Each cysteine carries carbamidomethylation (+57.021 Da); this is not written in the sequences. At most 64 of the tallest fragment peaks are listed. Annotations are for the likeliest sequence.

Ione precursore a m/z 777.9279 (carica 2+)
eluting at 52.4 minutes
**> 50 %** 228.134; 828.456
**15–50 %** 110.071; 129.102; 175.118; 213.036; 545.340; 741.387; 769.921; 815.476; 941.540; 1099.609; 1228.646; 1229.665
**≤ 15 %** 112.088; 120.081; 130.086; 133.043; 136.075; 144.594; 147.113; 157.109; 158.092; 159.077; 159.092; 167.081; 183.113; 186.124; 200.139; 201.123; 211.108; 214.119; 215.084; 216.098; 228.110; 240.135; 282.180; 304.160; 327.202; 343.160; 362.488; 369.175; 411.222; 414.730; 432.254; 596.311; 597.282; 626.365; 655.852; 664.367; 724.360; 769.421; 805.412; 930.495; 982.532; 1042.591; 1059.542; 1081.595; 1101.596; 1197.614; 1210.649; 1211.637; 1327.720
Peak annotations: 112.09 [imm(R-17)], 157.11 [y1-18], 158.09 [y1-17], 159.08 [int. GT], 175.12 [y1], 186.12 [int. NV-28], 200.14 [a2], 211.11 [b2-17], 214.12 [int. NV], 228.13 [b2], 282.18 [int. LPA], 304.16 [y2], 327.20 [b3], 343.16 [int. NVE], 414.73 [y7^2], 432.25 [y3], 545.34 [y4], 597.28 [b6-17], 655.85 [y12-17^2], 664.37 [y12^2], 769.42 [precursor-17^2], 828.46 [y7], 941.54 [y8], 1042.59 [y9], 1081.60 [y10-18], 1099.61 [y10], 1210.65 [y11-18], 1228.65 [y11], 1327.72 [y12]
Top candidate: LNVEGTLPADLKER
Conf.: 99%
Modified residues: none | Formula: C67H115N19O23 | Precursor error: -0.0 ppm | Cleavages seen: 10 of 13 | Order not shown by the fragments: L1-N2, P8-D10

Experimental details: In terms of species, the sample is from Dreissena polymorpha. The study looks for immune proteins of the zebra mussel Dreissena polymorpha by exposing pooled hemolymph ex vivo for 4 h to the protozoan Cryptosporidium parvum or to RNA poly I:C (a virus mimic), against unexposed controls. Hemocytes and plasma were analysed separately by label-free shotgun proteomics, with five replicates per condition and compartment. The enzyme used for digestion was trypsin. These spectra were measured on Q Exactive HF.